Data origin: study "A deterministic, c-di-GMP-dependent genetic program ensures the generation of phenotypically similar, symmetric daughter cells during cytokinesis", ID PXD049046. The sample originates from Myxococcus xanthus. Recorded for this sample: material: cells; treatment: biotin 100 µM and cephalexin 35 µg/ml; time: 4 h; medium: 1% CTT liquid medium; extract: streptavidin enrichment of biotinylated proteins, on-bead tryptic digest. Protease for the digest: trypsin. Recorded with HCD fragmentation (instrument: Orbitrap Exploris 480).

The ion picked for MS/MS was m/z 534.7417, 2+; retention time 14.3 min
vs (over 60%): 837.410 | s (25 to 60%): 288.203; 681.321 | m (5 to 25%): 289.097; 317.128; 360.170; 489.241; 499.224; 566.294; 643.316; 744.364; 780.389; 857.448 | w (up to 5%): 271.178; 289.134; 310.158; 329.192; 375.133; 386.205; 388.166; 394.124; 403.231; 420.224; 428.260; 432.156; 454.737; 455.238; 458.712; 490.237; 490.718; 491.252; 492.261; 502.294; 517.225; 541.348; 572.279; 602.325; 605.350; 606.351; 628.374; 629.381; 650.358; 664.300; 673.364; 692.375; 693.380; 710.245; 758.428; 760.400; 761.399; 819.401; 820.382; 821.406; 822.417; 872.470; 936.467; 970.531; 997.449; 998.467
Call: AC(cam)GVDYDIR [confident, 99%]
Modifications: carbamidomethylation on C2
Error: -1.6 ppm
Share of listed intensity explained: 67%
Protein match: NADH-quinone oxidoreductase subunit D (nuoD, Q1D8S7)
Organism: Myxococcus xanthus
Neutral mass: 1067.469 Da
Residues whose order the peaks leave open: I8-R9
Identified fragments: 271.178 y2-NH3, 288.203 y2, 289.097 b3, 317.128 C(cam)GV internal, 360.170 a4, 386.205 y3-NH3, 388.166 b4, 394.124 DYD internal, 403.231 y3, 432.156 C(cam)GVD internal, 499.224 y8 2+, 566.294 y4, 664.300 y5-NH3, 681.321 y5, 780.389 y6, 819.401 y7-H2O, 820.382 y7-NH3, 837.410 y7, 997.449 y8
Looks chimeric with: VLITANEGPR (2+), giving 329.192 y3, 572.279 y5, 643.316 y6, 744.364 y7, 857.448 y8, 970.531 y9